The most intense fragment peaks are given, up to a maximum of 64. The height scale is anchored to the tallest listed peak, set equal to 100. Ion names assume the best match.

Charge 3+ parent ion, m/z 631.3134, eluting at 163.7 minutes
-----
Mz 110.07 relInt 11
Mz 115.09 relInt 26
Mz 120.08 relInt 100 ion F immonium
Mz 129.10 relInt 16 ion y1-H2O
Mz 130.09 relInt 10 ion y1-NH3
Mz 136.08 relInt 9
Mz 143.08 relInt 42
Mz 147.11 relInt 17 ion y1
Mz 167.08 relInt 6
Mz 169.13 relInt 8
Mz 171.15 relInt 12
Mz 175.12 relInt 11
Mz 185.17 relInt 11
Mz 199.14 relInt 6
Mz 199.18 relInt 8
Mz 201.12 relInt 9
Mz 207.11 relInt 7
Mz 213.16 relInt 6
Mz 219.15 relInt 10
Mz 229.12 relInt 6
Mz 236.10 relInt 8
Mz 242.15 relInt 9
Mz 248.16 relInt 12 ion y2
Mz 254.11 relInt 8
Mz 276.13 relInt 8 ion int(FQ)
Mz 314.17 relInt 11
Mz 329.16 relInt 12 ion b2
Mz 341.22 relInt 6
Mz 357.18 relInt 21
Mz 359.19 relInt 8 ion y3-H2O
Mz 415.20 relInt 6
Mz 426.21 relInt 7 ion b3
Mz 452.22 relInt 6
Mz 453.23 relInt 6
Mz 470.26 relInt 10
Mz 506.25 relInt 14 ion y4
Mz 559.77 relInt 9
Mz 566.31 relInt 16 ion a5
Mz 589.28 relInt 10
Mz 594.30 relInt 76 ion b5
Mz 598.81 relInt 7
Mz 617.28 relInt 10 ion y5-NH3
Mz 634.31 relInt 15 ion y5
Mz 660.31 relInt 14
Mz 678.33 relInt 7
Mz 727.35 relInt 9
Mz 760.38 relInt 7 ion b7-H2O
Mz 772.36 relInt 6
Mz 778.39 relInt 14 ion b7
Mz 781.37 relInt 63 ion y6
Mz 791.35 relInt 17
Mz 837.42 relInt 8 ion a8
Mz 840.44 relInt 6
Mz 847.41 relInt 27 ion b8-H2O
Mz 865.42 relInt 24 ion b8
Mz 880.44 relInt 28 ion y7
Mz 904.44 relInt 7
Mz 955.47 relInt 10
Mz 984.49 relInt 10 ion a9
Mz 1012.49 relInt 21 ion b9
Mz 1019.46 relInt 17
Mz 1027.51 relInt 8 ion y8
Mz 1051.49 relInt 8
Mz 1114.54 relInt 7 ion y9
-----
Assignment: [Carbamyl]-ERPPAPSSFVFQEETK
Match confidence: near certain, 99%
Calculated mass: 1890.9112 Da | Share of listed intensity explained: 57% | Bond coverage: 11 of 15 | From protein: A-kinase anchor protein 12 (AKAP12, Q02952) | Species: Homo sapiens | Measured neutral mass: 1890.918 Da | Residues whose order the peaks leave open: E1-R2, P4-A5, P6-S7

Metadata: This one is from Homo sapiens. Sample conditions: material: cell line; strain: KURAMOCHI. The sample was digested using trypsin. Fragmentation method: HCD.